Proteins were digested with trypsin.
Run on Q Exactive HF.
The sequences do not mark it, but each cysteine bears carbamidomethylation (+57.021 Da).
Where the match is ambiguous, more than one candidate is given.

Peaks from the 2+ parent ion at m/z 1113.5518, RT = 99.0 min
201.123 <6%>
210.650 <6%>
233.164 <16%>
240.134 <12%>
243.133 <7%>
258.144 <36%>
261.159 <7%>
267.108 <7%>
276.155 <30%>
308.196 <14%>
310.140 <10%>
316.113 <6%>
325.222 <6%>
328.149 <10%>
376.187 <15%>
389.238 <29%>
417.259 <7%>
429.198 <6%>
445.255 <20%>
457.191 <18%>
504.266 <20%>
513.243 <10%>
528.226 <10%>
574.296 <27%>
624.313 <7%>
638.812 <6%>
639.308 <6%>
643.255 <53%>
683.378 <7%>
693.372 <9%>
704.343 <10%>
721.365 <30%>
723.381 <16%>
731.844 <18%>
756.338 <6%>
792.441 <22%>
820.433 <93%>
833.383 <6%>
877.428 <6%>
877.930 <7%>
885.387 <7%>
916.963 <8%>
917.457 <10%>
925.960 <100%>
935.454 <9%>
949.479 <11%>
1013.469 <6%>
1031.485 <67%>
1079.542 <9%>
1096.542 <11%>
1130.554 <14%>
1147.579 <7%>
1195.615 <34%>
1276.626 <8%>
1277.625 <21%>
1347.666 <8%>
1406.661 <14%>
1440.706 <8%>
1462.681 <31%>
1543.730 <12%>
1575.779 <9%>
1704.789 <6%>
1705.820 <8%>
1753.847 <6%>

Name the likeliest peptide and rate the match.
FLDPPLHEFVPTEEADIEK - 99%

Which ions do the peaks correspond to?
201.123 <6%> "unassigned"
210.650 <6%> "unassigned"
233.164 <16%> "a2"
240.134 <12%> "unassigned"
243.133 <7%> "int IE"
258.144 <36%> "y2-H2O"
261.159 <7%> "b2"
267.108 <7%> "int HE"
276.155 <30%> "y2"
308.196 <14%> "int PPL"
310.140 <10%> "int DPP"
316.113 <6%> "int EAD"
325.222 <6%> "unassigned"
328.149 <10%> "int PTE"
376.187 <15%> "b3"
389.238 <29%> "y3"
417.259 <7%> "unassigned"
429.198 <6%> "int EADI"
445.255 <20%> "int PPLH"
457.191 <18%> "int PTEE"
504.266 <20%> "y4"
513.243 <10%> "int HEFV"
528.226 <10%> "int PTEEA"
574.296 <27%> "int PPLHE"
624.313 <7%> "int PLHEF"
638.812 <6%> "unassigned"
639.308 <6%> "y11 2+"
643.255 <53%> "int PTEEAD"
683.378 <7%> "b6"
693.372 <9%> "unassigned"
704.343 <10%> "y6"
721.365 <30%> "int PPLHEF"
723.381 <16%> "int PLHEFV"
731.844 <18%> "unassigned"
756.338 <6%> "unassigned"
792.441 <22%> "a7"
820.433 <93%> "b7"
833.383 <6%> "y7"
877.428 <6%> "y15 2+"
877.930 <7%> "y15 2+ 13C"
885.387 <7%> "unassigned"
916.963 <8%> "y16-H2O 2+"
917.457 <10%> "y16-NH3 2+"
925.960 <100%> "y16 2+"
935.454 <9%> "unassigned"
949.479 <11%> "b8"
1013.469 <6%> "y9-H2O"
1031.485 <67%> "y9"
1079.542 <9%> "unassigned"
1096.542 <11%> "b9"
1130.554 <14%> "y10"
1147.579 <7%> "unassigned"
1195.615 <34%> "b10"
1276.626 <8%> "unassigned"
1277.625 <21%> "y11"
1347.666 <8%> "unassigned"
1406.661 <14%> "y12"
1440.706 <8%> "unassigned"
1462.681 <31%> "unassigned"
1543.730 <12%> "y13"
1575.779 <9%> "unassigned"
1704.789 <6%> "unassigned"
1705.820 <8%> "unassigned"
1753.847 <6%> "y15"

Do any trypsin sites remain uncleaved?
It has none.

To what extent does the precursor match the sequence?
The computed m/z is 1113.5519; the error is therefore -0.1 ppm.